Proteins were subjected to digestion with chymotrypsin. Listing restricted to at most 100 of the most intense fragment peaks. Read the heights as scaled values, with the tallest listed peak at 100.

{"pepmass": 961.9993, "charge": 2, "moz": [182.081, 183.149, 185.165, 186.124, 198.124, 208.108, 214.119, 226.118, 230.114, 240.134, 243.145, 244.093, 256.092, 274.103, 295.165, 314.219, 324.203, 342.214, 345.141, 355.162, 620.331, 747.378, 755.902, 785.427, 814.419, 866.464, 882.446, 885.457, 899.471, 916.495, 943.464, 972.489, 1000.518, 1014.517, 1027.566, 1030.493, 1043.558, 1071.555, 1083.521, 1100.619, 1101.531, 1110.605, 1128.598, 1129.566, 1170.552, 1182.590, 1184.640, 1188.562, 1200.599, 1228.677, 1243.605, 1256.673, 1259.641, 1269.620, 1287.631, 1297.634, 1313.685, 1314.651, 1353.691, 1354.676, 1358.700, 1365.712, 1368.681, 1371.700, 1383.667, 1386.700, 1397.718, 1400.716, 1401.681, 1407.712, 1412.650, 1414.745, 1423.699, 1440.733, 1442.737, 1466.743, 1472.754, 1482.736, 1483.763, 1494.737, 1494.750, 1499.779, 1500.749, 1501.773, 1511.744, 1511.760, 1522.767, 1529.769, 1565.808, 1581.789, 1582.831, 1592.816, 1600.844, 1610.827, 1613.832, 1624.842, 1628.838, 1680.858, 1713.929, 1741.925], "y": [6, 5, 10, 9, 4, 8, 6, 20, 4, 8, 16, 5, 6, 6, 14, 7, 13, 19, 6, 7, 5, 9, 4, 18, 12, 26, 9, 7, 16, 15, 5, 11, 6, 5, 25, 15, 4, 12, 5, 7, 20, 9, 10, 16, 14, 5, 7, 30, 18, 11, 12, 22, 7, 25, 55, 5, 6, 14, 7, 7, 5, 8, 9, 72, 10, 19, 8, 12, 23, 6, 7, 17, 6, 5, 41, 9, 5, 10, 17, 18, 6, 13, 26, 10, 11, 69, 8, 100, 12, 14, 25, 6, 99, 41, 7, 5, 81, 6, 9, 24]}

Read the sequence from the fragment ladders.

Charge 2+ and m/z 961.9993 put the neutral mass of the precursor at 1921.984 Da.

y series from the C-terminal end, starting value H2O + H+ (19.018):
y1 182.081: +163.063 = Y
y2 295.165: +113.084 = L/I
y 1365.712: +1070.547 = a stretch of undetermined residues
y 1494.750: +129.038 = E
y 1581.789: +87.039 = S
y 1680.858: +99.069 = V
Gap between the last y ion and the whole peptide (MH+): 242.13 = a gap (could be E + L/I, or K + N, in either order)

The b-ion series, read from the N-terminus, with a start of 1.007 (one proton):
b2 243.145: +242.138 = a gap (could be E + L/I, or K + N, in either order)
b3 342.214: +99.069 = V
b 785.427: +443.213 = a stretch of undetermined residues
b 899.471: +114.044 = N
b 1027.566: +128.095 = K
b 1256.673: +229.107 = a gap (could be Q + T, in either order)
b 1371.700: +115.027 = D
b 1442.737: +71.037 = A
b 1529.769: +87.032 = S
b 1628.838: +99.069 = V
b 1741.925: +113.087 = L/I
Delta (MH+ - H2O - last b): 163.06 = Y

Across the two ladders, b 785.427 to the complement of y 1365.712: 227.14 = a gap (could be A + R, or L/I + N, or Q + V, in either order)

These singly charged ions give only part of the sequence: <242.138>VSE<227.14>NK<229.107>DASVLY. L = Leu or Ile.

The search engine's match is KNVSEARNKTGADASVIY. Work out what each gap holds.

242.138 Da is KN, whose residues add up to 242.138.
227.14 Da is AR, whose residues add up to 227.138.
229.107 Da is TGA, whose residues add up to 229.106.
Total: 1921.986 Da calculated, 1921.984 Da from the precursor.

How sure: 99%
Ions assigned: 1529.77 b15, 1600.84 a16, 1628.84 b16, 1371.70 b13, 1511.76 b15-H2O, 1610.83 b16-H2O, 1442.74 b14, 1027.57 b9, 1741.93 b17, 1256.67 b12, 226.12 b2-NH3, 342.21 b3, 785.43 b7, 1414.75 a14, 243.15 b2, 899.47 b8, 1581.79 y15, 295.17 y2, 324.20 b3-H2O, 1228.68 a12, 1501.77 a15, 186.12 internal NV-CO, 1713.93 a17, 1110.61 b10-H2O, 882.45 b8-NH3, 1365.71 y13, 1353.69 b13-H2O, 314.22 a3, 1354.68 b13-NH3, 182.08 y1, 1680.86 y16, 256.09 internal DAS-H2O, 345.14 internal TGAD, 214.12 internal NV, 274.10 internal DAS, 1494.75 y14, 244.09 internal GAD, 620.33 b12-NH3(2+), 230.11 internal TGA